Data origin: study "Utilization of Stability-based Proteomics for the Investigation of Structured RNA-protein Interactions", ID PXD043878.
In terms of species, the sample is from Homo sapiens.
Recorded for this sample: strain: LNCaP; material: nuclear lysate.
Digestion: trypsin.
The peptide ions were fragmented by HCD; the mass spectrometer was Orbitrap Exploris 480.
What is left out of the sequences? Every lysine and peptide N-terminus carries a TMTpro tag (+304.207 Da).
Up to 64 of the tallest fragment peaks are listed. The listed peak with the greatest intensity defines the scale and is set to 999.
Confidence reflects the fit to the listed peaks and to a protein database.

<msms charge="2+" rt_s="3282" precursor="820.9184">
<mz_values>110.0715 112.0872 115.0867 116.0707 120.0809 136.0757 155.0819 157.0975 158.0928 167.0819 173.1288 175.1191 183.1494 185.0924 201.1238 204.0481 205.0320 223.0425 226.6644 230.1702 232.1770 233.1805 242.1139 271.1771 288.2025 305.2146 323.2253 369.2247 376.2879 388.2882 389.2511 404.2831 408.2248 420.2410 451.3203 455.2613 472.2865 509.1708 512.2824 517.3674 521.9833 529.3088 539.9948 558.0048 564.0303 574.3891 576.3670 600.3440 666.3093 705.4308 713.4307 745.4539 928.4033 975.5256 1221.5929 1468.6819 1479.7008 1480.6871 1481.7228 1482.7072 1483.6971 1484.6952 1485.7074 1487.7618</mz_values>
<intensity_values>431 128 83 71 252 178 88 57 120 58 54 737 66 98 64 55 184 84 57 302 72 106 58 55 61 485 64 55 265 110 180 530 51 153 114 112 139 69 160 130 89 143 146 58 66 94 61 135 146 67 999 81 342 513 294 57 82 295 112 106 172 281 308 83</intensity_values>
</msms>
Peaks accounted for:
Imm-R-NH3	112.0872
Imm-F	120.0809
GP internal	155.0819
PS-CO internal	157.0975
y1-NH3	158.0928
PS-H2O internal	167.0819
SI-CO internal	173.1288
y1	175.1191
PS internal	185.0924
SI internal	201.1238
GPS internal	242.1139
y2-NH3	271.1771
y2	288.2025
tag ion	305.2146
b1	420.2410
y4-NH3	455.2613
y4	472.2865
MDFD internal	509.1708
y5-NH3	512.2824
y5	529.3088
y6	600.3440
b3	666.3093
y7	713.4307
b5	928.4033
y9	975.5256
y11	1221.5929
Top hit: DMDFDIAGPSIR
Chance of being right: 0.99
Other candidates: none in contention
Theoretical neutral mass: 1639.8200 Da | Explained intensity: 51% | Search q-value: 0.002 | Source protein: Non-selective voltage-gated ion channel VDAC1 (VDAC1, P21796) | Protein positions: 128-139 | Observed mass: 1639.822 Da